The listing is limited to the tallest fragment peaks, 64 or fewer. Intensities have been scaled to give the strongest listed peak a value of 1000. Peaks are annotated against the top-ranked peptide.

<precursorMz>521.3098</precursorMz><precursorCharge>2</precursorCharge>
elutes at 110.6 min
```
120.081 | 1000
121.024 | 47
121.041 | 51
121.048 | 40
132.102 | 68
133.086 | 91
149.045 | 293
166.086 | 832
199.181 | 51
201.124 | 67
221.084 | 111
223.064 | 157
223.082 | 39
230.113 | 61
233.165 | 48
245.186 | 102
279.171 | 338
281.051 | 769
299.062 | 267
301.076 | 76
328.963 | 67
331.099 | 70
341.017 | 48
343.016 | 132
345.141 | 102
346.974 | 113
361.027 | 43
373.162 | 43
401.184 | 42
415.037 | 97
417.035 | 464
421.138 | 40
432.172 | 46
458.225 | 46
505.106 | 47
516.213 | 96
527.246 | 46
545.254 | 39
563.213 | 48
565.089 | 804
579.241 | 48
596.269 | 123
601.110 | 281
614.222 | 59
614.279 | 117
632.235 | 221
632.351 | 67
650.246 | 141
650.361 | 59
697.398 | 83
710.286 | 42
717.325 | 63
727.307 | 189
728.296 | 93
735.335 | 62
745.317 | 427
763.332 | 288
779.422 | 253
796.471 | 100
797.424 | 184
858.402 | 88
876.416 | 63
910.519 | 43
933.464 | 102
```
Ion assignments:
* 132.10 = y1+ +L
* 245.19 = y2+ +L
* 650.36 = b6+
* 797.42 = b7+ +F
* 910.52 = b8+ +L
* 632.35 = b6-H2O+
* 779.42 = b7-H2O+
* 120.08 = immonium F
Proposed peptide: AHQVLTFLL
Probability correct: 85%
Alternative assignments: none of these - 15%
Mods: none | Molecular formula: C50H80N12O12 | Calculated monoisotopic mass: 1040.6019 Da | Precursor mass error: +3.1 ppm | Intensity explained: 18% | From protein: G-protein coupled receptor family C group 5 member B (GPRC5B, Q9NZH0) | Position in protein: 11-19 | Precursor neutral mass: 1040.605 Da | Stretches of unproven order: A1-T6

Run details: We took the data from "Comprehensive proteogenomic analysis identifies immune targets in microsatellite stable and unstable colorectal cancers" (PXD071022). The biological source of the sample is Homo sapiens. The sample: material: primary tumor tissue (colon); clinical group: colorectal adenocarcinoma; extract: HLA class I peptides (W6/32 immunoprecipitation). Digestion protocol: none (no protease). The mass spectrometer was Orbitrap Ascend.